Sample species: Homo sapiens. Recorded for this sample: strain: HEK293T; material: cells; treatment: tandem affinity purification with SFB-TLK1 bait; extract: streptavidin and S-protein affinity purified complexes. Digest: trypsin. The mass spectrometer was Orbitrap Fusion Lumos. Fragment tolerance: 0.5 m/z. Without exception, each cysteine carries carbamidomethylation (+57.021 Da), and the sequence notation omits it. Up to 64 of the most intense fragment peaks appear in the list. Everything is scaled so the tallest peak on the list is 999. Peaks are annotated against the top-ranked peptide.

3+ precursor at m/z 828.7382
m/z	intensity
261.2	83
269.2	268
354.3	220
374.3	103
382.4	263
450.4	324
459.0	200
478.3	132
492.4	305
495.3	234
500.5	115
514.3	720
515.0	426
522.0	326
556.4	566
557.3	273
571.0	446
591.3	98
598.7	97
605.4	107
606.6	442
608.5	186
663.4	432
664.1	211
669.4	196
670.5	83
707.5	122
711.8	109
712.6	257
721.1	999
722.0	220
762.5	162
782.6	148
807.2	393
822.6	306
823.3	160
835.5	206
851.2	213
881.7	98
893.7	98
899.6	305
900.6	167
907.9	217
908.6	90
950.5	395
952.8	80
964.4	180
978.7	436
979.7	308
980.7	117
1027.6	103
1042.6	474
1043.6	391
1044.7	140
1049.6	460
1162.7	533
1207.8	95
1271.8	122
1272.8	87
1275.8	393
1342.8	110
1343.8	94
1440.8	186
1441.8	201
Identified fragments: b7^2 450.4 | b8^2 514.3 | y8^2 522.0 | y4 556.4 | y4 isotope 557.3 | b9^2 571.0 | b10^2 606.6 | b5 or b11^2 663.4 | y5 669.4 | y5 isotope 670.5 | b12^2 721.1 | b6 762.5 | y6 782.6 | b14^2 851.2 | b7 899.6 | b7 isotope 900.6 | b15^2 907.9 | b16^2 964.4 | b8 1027.6 | y8 1042.6 | y8 isotope 1043.6 | y10 1271.8 | y10 isotope 1272.8 | y11 1342.8 | y11 isotope 1343.8 | b12 1440.8 | b12 isotope 1441.8
Proposed sequence: EDRFDVHQLANDPYLLPHM(+15.99)R as its M+2 isotope, fairly high
Mods: oxidation on M19
Matched intensity: 50%
Protein match: Serine/threonine-protein kinase tousled-like 1 (TLK1, Q9UKI8)
Precursor neutral mass: 2483.193 Da (M+2 peak)